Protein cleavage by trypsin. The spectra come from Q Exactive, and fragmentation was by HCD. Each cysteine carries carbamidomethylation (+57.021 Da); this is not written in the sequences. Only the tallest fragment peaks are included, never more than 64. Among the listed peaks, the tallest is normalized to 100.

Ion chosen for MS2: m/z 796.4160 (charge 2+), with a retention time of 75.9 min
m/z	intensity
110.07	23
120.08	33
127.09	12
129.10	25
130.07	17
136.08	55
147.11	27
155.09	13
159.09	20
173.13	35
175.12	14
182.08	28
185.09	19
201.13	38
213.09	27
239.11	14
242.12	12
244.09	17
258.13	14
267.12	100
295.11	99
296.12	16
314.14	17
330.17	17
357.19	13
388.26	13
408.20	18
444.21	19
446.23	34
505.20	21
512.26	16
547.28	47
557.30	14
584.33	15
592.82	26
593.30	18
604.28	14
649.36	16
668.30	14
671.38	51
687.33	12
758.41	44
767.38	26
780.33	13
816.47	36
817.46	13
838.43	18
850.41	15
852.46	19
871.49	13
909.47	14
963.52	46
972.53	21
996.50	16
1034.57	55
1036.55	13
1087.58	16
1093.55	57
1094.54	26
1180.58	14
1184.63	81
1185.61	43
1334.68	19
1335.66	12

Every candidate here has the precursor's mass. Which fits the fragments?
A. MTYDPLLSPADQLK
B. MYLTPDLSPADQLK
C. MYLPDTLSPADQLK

(C)

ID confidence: 99%
Peak annotations: 147.11 y1+; 388.26 y3+; 671.38 y6+; 758.41 y7+; 871.49 y8+; 972.53 y9+; 1087.58 y10+; 1184.63 y11+; 592.82 y11++; 649.36 y12++; 295.11 b2+; 408.20 b3+; 129.10 y1-H2O+; 557.30 y5-NH3+; 267.12 a2+; 314.14 internal PDT; 136.08 imm Y